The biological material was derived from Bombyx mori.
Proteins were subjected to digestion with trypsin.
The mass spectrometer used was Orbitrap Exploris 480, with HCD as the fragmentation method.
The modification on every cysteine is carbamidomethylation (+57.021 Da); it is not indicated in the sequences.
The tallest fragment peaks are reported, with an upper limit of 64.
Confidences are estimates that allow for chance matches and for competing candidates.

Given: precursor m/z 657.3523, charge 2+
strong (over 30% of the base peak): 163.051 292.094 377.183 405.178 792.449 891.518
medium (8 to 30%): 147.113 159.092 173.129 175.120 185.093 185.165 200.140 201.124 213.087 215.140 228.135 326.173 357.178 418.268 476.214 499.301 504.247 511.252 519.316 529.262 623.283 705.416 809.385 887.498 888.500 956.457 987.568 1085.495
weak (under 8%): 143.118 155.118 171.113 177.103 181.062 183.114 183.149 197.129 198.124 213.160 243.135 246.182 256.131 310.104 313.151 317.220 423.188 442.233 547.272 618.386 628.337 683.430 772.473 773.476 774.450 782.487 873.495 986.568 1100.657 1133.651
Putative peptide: unidentified